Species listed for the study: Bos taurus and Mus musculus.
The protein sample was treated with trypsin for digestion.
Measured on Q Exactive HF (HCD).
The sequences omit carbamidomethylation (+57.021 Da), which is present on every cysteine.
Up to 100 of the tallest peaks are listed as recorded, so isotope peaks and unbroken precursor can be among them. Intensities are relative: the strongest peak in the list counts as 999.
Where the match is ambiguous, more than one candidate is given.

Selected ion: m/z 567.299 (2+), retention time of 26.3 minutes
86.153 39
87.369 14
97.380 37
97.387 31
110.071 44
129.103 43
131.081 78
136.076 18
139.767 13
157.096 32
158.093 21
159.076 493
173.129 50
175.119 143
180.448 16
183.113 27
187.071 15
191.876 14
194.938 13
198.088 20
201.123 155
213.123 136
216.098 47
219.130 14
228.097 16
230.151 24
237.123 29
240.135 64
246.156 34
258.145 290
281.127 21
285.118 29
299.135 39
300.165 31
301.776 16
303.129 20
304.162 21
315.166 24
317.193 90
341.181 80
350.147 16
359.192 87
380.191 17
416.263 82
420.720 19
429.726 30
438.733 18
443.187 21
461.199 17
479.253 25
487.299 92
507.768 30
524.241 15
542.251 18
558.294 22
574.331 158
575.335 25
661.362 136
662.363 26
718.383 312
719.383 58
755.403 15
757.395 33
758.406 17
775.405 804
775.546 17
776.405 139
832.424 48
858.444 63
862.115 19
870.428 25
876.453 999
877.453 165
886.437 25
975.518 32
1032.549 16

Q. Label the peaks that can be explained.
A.
- 129.103: GV-CO internal
- 131.081: a2
- 157.096: GV internal
- 158.093: y1-NH3
- 159.076: b2
- 173.129: VT-CO internal
- 175.119: y1
- 183.113: VT-H2O internal
- 198.088: TGG-H2O internal
- 201.123: VT internal
- 216.098: TGG internal
- 230.151: a3
- 240.135: b3-H2O
- 246.156: y2
- 258.145: b3
- 300.165: y3-NH3
- 303.129: TGGS internal
- 315.166: GVTG internal
- 317.193: y3
- 341.181: b4-H2O
- 359.192: b4
- 416.263: y4
- 429.726: y10-H2O++
- 438.733: y10++
- 487.299: y5
- 507.768: y12-H2O++
- 542.251: b7-H2O
- 558.294: precursor-H2O++
- 574.331: y6
- 575.335: y6 isotope
- 661.362: y7
- 662.363: y7 isotope
- 718.383: y8
- 719.383: y8 isotope
- 757.395: y9-H2O
- 775.405: y9
- 776.405: y9 isotope
- 858.444: y10-H2O
- 870.428: b11-H2O
- 876.453: y10
- 877.453: y10 isotope
- 975.518: y11
- 1032.549: y12

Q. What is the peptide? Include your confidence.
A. TGVTGGSSAVAAR
Conf.: near certain

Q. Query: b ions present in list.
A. b2, b3 and b4.

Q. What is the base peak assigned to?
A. m/z 876.453 corresponds to y10, i.e. the last 10 residues (TGGSSAVAAR), charge 1+.

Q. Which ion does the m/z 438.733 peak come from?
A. m/z: 438.733 | Ion: y10++ | Description: the last 10 residues (TGGSSAVAAR), charge 2+